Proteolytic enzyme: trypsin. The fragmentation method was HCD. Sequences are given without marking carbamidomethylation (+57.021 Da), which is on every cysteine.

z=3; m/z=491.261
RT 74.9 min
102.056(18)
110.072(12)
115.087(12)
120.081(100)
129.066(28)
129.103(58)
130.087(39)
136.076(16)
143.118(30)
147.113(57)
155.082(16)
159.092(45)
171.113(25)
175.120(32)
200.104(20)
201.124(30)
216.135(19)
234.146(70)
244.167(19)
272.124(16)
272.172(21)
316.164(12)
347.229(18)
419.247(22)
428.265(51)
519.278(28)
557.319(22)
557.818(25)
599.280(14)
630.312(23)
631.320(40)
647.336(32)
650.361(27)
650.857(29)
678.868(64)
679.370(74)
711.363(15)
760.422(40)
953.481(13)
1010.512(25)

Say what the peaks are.
102.06	imm(E)
129.07	b2
129.10	y1-H2O
130.09	y1-NH3
147.11	y1
200.10	b3
216.14	y2-H2O
234.15	y2
272.12	internal AAE
519.28	y5
599.28	b8
630.31	y6-NH3
647.34	y6
760.42	y7

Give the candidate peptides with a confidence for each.
GAAAEAAGILQDAVSK
Conf.: 99%
Other candidates: -

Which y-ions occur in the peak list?
y1, y2, y5, y6 and y7.

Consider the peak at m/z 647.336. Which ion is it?
m/z 647.336 is y6: the last 6 residues (QDAVSK), charge 1+.

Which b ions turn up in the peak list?
b2, b3 and b8.